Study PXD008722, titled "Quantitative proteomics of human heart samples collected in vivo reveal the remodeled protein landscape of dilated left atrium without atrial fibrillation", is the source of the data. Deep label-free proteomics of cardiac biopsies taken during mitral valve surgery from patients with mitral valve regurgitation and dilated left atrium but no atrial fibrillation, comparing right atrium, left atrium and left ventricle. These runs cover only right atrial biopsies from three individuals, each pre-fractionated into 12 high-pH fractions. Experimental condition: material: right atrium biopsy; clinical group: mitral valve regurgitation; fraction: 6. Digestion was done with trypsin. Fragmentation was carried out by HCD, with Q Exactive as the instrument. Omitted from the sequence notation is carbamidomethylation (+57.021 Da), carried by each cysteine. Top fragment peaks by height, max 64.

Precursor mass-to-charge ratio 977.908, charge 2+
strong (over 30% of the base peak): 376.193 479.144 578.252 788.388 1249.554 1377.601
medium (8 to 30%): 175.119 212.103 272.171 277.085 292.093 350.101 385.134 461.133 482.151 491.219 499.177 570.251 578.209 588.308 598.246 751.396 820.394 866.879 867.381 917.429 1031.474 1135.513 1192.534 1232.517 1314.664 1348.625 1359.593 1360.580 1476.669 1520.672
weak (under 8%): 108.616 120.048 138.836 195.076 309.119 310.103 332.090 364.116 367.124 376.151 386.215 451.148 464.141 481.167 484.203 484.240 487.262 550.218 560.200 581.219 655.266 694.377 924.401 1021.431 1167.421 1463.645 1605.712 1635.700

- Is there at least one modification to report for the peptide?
  Yes: oxidation on M3 and dioxidation on W7.

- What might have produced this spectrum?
  DSM(+15.99)EVQW(+31.99)NEPISDGGSR (strong, 90%)

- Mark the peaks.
  175.119: y1, 277.085: int M(+15.99)E, 332.090: b3-H2O, 350.101: b3, 364.116: int SM(+15.99)E, 376.151: int M(+15.99)EV, 376.193: y4, 451.148: a4, 461.133: b4-H2O, 479.144: b4, 491.219: y5, 550.218: a5, 560.200: b5-H2O, 578.209: b5, 578.252: y6, 788.388: y8, 917.429: y9, 1031.474: y10, 1167.421: b9, 1232.517: y11-NH3, 1249.554: y11, 1359.593: y12-H2O, 1360.580: y12-NH3, 1377.601: y12, 1476.669: y13, 1605.712: y14

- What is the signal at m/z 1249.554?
  At m/z 1249.554 the ion is y11, which denotes the last 11 residues (WNEPISDGGSR), charge 1+.

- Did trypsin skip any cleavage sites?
  None were missed.